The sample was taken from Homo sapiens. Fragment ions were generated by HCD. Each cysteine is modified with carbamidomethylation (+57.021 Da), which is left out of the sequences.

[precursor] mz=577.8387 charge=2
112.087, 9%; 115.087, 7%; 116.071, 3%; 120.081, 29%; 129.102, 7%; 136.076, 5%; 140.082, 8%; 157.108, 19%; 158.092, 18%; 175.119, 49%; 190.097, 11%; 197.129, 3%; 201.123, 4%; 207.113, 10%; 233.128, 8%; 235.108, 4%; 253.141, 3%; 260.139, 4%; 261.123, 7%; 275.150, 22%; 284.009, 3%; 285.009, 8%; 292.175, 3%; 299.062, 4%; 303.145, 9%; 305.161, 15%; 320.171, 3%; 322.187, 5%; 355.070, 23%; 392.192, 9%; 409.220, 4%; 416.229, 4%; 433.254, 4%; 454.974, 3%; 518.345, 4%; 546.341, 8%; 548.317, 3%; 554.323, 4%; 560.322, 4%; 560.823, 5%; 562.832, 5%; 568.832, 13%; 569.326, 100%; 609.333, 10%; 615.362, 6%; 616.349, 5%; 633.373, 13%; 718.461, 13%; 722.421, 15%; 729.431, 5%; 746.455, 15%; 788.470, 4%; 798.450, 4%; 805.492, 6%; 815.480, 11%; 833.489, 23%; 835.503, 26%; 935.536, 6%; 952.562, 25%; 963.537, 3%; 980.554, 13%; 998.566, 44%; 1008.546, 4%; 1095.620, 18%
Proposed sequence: RYILSLSFR (confidence 50%) / RYLLSLSFR (confidence 50%)
Ion assignments, taking the likeliest candidate:
m/z 569.326: precursor-NH3^2
m/z 175.119: y1
m/z 998.566: y8
m/z 120.081: F immonium
m/z 835.503: y7
m/z 952.562: a8
m/z 833.489: b7
m/z 157.108: y1-H2O
m/z 158.092: y1-NH3
m/z 746.455: b6
m/z 722.421: y6
m/z 305.161: y2-NH3
m/z 568.832: precursor-H2O^2
m/z 980.554: b8
m/z 718.461: a6
m/z 633.373: b5
m/z 815.480: b7-H2O
m/z 609.333: y5
m/z 207.113: SF-CO internal
m/z 303.145: b2-NH3
m/z 392.192: y3-NH3
m/z 112.087: R-NH3 immonium
m/z 546.341: b4
m/z 805.492: a7
m/z 615.362: b5-H2O
m/z 322.187: y2
m/z 136.076: Y immonium
m/z 729.431: b6-NH3
m/z 616.349: b5-NH3
m/z 235.108: SF internal
m/z 409.220: y3
m/z 433.254: b3
m/z 201.123: LS internal
m/z 416.229: b3-NH3
m/z 518.345: a4
m/z 963.537: b8-NH3
m/z 320.171: b2
m/z 253.141: y4-NH3^2
m/z 292.175: a2